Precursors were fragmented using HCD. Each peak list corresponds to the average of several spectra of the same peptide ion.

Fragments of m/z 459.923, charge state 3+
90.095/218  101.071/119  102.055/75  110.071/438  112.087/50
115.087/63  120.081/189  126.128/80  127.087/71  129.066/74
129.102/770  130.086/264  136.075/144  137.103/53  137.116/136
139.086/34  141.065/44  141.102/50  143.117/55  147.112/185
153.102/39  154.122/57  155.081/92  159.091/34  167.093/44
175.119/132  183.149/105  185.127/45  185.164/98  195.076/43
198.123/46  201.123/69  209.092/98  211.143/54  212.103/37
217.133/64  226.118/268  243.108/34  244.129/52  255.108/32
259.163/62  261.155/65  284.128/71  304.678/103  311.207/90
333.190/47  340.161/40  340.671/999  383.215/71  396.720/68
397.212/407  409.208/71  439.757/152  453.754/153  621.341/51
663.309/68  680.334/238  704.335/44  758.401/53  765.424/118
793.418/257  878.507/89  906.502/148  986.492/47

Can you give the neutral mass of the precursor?
By the relation M = (m/z − 1.00728) × 3, M is 1376.747 Da.

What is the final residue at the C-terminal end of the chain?
The residue is lysine (K).

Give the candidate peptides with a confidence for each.
KPM(+15.99)VLLDRDFK (98%)

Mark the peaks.
immonium R-NH3 at 112.09 | immonium F at 120.08 | y1-H2O at 129.10 | y1-NH3 at 130.09 | y1 at 147.11 | y5 2+ at 340.67 | y6 2+ at 397.21 | y3 at 409.21 | y7 2+ at 453.75 | y5-NH3 at 663.31 | y5 at 680.33 | y6 at 793.42 | y7 at 906.50

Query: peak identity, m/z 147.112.
The ion observed at m/z 147.112 is y1. It represents the last residue (K), charge 1+.